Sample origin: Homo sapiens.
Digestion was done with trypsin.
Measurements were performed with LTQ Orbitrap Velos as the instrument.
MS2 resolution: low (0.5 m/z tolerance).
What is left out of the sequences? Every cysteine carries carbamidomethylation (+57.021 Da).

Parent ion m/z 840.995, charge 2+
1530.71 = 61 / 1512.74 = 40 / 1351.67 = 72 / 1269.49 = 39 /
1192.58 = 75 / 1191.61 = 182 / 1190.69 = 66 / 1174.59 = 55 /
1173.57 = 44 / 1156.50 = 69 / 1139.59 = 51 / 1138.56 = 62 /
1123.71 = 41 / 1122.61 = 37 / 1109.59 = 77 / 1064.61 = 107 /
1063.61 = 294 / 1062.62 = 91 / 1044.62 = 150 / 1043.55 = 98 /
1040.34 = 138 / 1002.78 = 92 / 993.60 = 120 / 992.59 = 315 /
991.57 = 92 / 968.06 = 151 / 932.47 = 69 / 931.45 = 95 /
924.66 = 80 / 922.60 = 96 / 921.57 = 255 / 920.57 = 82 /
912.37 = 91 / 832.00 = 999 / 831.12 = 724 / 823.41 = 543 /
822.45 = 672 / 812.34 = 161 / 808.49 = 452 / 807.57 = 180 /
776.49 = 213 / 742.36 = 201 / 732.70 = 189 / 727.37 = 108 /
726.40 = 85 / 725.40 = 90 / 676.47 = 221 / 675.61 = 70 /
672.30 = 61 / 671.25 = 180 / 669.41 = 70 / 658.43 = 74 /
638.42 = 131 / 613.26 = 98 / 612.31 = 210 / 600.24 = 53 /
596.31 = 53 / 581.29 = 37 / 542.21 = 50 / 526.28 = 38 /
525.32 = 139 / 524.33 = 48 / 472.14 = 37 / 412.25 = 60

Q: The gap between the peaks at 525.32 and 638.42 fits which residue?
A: The spacing comes out at 113.10. That corresponds to leucine or isoleucine (L/I), residue mass 113.08.

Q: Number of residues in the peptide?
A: 15 amino acid residues.

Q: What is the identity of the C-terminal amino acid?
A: That is lysine (K).

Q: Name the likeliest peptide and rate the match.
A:
* ESLCQAALGLILK(+4.03)EK(+4.03), probability 0.99

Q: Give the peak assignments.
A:
y3	412.25
y4	525.32
y5	638.42
y7	808.49
y8	921.57
y9	992.59
y10	1063.61
y11	1191.61
y11^2	596.31
y12	1351.67
y12^2	676.47
y14^2	776.49
b10	1043.55
b11	1156.50
b12	1269.49
b14	1530.71
y11-NH3	1174.59
b4-H2O	472.14
b5-H2O	600.24
b6-H2O	671.25
b9-H2O	912.37
b11-H2O	1138.56
b14-H2O	1512.74
precursor-H2O^2	832.00
y4 isotope	526.28
y8 isotope	922.60
y9 isotope	993.60
y10 isotope	1064.61
y11 isotope	1192.58

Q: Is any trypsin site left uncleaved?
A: Zero.